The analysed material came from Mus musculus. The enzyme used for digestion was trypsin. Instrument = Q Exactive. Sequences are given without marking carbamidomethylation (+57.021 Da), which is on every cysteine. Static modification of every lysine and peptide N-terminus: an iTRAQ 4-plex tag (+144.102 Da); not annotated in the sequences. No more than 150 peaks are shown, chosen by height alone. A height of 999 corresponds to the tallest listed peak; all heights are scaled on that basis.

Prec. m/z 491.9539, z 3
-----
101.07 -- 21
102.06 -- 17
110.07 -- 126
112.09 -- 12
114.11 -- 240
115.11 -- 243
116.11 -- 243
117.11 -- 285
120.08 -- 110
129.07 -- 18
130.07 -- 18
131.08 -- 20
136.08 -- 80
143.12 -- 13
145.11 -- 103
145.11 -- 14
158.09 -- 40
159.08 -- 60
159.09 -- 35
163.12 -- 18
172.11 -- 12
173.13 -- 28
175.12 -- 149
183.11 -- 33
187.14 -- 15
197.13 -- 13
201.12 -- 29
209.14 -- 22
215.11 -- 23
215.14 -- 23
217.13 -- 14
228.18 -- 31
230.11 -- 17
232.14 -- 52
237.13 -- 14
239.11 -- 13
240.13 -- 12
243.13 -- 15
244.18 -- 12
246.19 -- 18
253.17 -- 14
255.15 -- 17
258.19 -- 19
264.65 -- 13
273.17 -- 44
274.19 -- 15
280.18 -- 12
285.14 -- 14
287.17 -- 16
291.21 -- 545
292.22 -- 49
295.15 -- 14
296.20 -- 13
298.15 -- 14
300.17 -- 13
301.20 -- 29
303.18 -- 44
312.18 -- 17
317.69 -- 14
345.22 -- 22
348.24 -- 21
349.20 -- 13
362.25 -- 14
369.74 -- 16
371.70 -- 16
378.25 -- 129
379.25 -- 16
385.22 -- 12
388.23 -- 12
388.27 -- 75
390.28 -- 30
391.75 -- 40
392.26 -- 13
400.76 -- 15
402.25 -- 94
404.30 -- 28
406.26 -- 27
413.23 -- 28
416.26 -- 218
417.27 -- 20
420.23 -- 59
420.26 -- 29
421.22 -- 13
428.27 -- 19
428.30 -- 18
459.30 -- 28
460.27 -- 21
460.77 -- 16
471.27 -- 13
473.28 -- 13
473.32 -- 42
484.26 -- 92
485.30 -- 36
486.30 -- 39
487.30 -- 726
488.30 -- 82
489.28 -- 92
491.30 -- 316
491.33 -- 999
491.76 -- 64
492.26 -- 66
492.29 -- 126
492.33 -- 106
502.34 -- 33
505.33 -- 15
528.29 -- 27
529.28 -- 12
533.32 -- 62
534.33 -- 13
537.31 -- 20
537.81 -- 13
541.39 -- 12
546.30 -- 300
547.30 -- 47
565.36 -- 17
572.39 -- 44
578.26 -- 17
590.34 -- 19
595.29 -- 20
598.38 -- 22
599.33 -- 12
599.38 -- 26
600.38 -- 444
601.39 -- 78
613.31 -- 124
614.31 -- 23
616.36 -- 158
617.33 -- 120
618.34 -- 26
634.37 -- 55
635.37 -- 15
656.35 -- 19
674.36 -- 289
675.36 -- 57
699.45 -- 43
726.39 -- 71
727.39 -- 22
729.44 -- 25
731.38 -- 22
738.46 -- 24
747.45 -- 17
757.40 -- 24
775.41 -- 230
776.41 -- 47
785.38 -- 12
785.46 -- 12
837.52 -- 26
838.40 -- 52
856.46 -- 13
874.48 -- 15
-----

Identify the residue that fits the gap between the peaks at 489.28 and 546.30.
They sit 57.02 apart, and that matches glycine (G) (residue mass 57.02).

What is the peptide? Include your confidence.
SALALVTGAGSGIGR (prob. 99%)

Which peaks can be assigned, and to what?
487.30 (b4), 600.38 (b5), 546.30 (y6), 674.36 (y8), 117.11 (reporter ion), 116.11 (reporter ion), 115.11 (reporter ion), 114.11 (reporter ion), 775.41 (y9), 416.26 (b3), 175.12 (y1), 617.33 (y7), 145.11 (tag ion), 402.25 (y4), 489.28 (y5), 488.30 (b4 isotope), 388.27 (a3), 159.08 (int TG), 675.36 (y8 isotope), 232.14 (b1), 776.41 (y9 isotope), 547.30 (y6 isotope), 303.18 (b2), 572.39 (a5), 699.45 (b6), 158.09 (y1-NH3), 183.11 (int VT-H2O), 201.12 (int VT), 459.30 (a4), 173.13 (int VT-CO), 528.29 (y6-H2O), 618.34 (y7 isotope), 757.40 (y9-H2O), 215.11 (y2-NH3), 345.22 (y3), 101.07 (int GA-CO), 131.08 (int TG-CO), 417.27 (b3 isotope), 656.35 (y8-H2O), 129.07 (int GA), 230.11 (int TGA), 874.48 (y10), 300.17 (y7-H2O++), 471.27 (y5-H2O), 856.46 (y10-H2O), 264.65 (y6-H2O++), 599.33 (y7-H2O), 112.09 (imm(R-NH3)), 385.22 (y4-NH3), 529.28 (y6-NH3)

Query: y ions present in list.
y1, y3, y4, y5, y6, y7, y8, y9 and y10.

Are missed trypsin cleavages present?
None present.

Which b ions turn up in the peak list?
b1, b2, b3, b4, b5 and b6.